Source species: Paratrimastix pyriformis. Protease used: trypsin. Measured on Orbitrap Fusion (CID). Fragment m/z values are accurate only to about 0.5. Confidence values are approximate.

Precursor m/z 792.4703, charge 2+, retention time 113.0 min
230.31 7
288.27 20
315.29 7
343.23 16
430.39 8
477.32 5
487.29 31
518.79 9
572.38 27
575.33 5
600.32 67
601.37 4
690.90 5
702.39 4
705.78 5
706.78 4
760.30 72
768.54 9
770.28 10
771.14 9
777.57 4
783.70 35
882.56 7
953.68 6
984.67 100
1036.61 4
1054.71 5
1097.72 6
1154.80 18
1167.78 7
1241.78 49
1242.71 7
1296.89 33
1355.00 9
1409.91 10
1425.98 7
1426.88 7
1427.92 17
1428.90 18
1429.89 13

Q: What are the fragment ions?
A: 288.27: y2, 702.39: y6, 984.67: y9, 1097.72: y10, 1154.80: y11, 1241.78: y12, 343.23: b1, 430.39: b2, 487.29: b3, 600.32: b4, 768.54: b6, 882.56: b7, 953.68: b8, 1054.71: b9, 1167.78: b10, 1296.89: b11, 1409.91: b12, 1036.61: b9-H2O, 315.29: a1, 572.38: a4, 783.70: precursor-H2O 2+, 601.37: b4 isotope, 1242.71: y12 isotope

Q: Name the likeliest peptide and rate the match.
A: (+229.16)-LSGLPANATLELR
Conf.: confident
Next best: none

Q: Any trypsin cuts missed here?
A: No site was missed.

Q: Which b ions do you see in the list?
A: b1, b2, b3, b4, b6, b7, b8, b9, b10, b11 and b12.

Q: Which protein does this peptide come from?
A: Tether containing UBX domain for GLUT4 (PAPYR_9606, A0ABQ8U7Z9), residues 59 to 71.